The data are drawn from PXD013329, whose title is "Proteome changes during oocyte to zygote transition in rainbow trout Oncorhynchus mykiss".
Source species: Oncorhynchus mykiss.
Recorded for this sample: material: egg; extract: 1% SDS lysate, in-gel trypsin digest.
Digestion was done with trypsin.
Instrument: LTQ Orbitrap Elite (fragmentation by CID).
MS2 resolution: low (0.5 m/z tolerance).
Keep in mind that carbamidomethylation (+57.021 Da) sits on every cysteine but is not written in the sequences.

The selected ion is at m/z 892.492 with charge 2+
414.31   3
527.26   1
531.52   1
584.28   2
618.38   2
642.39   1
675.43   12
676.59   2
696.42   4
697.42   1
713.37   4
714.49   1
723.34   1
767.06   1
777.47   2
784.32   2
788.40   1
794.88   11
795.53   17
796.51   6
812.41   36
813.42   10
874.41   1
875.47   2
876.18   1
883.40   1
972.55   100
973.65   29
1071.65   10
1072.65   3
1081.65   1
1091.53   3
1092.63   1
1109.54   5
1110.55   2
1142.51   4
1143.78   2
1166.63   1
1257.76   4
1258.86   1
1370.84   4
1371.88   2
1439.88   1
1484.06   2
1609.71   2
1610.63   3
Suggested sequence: NWILDAVPSIGSSVAVR (confidence 0.99)
Modifications: none
Molecular formula: C80H130N22O24
Measured neutral mass: 1782.969 Da
Order not shown by the fragments: N1-W2, S9-I10, S12-R17
Peak annotations:
414.31   3 "b3"
527.26   1 "?"
531.52   1 "?"
584.28   2 "?"
618.38   2 "y6"
642.39   1 "?"
675.43   12 "y7"
676.59   2 "y7 iso1"
696.42   4 "b6-NH3"
697.42   1 "b6-NH3 iso1"
713.37   4 "b6"
714.49   1 "b6 iso1"
723.34   1 "?"
767.06   1 "?"
777.47   2 "?"
784.32   2 "?"
788.40   1 "?"
794.88   11 "?"
795.53   17 "b7-NH3"
796.51   6 "b7-NH3 iso1"
812.41   36 "b7"
813.42   10 "b7 iso1"
874.41   1 "?"
875.47   2 "y9"
876.18   1 "?"
883.40   1 "?"
972.55   100 "y10"
973.65   29 "y10 iso1"
1071.65   10 "y11"
1072.65   3 "y11 iso1"
1081.65   1 "?"
1091.53   3 "b10-H2O"
1092.63   1 "?"
1109.54   5 "b10"
1110.55   2 "b10 iso1"
1142.51   4 "y12"
1143.78   2 "?"
1166.63   1 "b11"
1257.76   4 "y13"
1258.86   1 "y13 iso1"
1370.84   4 "y14"
1371.88   2 "y14 iso1"
1439.88   1 "?"
1484.06   2 "y15"
1609.71   2 "?"
1610.63   3 "?"